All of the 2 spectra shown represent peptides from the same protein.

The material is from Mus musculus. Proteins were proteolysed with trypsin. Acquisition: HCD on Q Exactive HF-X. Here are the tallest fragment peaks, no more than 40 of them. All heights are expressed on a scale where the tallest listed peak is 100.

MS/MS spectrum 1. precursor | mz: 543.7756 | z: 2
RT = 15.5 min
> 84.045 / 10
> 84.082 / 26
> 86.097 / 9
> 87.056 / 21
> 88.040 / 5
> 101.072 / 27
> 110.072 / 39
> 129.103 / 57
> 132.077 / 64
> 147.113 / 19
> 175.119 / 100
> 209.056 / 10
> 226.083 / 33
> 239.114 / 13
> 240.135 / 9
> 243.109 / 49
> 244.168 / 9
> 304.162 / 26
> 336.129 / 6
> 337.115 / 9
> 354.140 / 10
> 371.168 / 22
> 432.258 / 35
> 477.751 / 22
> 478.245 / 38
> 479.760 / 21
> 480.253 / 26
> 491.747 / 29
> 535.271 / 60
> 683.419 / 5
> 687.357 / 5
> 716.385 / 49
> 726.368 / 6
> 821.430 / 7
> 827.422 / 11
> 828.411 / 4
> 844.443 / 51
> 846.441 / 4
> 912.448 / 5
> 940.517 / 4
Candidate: NQQFHKER
Certainty: secure
Labelled peaks: 175.12: y1, 844.44: y6, 716.39: y5, 243.11: b2, 110.07: Imm-H, 478.25: y7-NH3(2+), 432.26: y3, 226.08: b2-NH3, 101.07: Imm-Q, 84.08: Imm-K-NH3, 304.16: y2, 477.75: y7-H2O(2+), 371.17: b3, 87.06: a1, 827.42: y6-NH3, 354.14: b3-NH3, 84.05: Imm-E-H2O

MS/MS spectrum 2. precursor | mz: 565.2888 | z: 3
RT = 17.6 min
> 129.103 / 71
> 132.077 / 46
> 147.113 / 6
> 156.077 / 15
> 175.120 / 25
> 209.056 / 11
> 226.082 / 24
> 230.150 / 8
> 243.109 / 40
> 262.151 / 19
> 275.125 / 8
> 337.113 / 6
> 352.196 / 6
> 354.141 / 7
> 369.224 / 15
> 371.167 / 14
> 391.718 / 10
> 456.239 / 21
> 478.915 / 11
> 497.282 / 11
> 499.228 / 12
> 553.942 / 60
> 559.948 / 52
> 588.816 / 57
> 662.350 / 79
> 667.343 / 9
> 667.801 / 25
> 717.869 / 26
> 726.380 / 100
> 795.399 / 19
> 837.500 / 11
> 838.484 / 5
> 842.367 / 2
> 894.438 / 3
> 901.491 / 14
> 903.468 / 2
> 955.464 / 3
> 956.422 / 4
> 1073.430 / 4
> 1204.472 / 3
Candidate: NQQFHKEREQPPR
Certainty: secure
Labelled peaks: 726.38: y11(2+), 662.35: y10(2+), 588.82: y9(2+), 243.11: b2, 717.87: y11-NH3(2+), 175.12: y1, 226.08: b2-NH3, 456.24: y7(2+), 369.22: y3, 371.17: b3, 497.28: y4, 391.72: y6(2+), 354.14: b3-NH3, 352.20: y3-NH3

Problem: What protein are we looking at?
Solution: Non-POU domain-containing octamer-binding protein (Nono, Q99K48).

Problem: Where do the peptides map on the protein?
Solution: NQQFHKER (246-253), NQQFHKEREQPPR (246-258).

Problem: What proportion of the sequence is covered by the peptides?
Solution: 3%, that is 13 of 473 residues.